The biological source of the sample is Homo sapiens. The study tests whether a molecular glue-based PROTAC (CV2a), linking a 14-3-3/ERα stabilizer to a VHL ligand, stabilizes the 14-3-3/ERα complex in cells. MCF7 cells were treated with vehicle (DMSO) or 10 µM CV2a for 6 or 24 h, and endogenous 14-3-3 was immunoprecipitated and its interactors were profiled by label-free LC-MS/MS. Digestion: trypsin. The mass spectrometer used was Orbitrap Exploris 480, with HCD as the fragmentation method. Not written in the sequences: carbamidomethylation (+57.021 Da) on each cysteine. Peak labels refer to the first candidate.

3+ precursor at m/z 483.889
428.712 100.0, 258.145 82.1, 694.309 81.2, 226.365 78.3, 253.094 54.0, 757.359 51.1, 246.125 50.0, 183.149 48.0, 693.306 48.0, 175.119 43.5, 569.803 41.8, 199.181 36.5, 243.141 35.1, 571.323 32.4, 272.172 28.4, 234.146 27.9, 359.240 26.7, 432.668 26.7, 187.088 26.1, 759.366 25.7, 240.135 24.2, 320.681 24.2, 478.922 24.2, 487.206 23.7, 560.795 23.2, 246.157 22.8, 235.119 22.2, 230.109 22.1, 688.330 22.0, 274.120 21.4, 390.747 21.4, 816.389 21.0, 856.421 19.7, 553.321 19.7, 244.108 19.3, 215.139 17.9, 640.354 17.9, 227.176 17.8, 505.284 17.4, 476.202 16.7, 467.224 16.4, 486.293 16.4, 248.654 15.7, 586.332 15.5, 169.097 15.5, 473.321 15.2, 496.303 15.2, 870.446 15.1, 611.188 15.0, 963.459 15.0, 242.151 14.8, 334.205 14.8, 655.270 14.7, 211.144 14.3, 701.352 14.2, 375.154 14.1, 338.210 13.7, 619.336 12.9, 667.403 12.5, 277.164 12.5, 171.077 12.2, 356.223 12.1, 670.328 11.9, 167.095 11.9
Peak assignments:
175.12 → y1 +R
246.16 → y2 +A
586.33 → y6
701.35 → y7 +D
816.39 → y8 +D
963.46 → y9 +F
253.09 → b2 +HD
487.21 → b4 +PH
244.11 → b4 2+
375.15 → b6 2+ +FD
432.67 → b7 2+ +D
Best match: HDPHFDDTPAAAR
Posterior probability: 99%
Mods: none | Molecular formula: C62H88N20O21 | Calculated mass: 1448.6433 Da | Bonds covered: 7 of 12 | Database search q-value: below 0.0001 | From protein: Voltage-dependent calcium channel beta subunit-associated regulatory protein (CBARP, Q8N350) | Protein positions: 556-568 | Residues the ladder does not order: H1-D2, P3-H4, T8-A11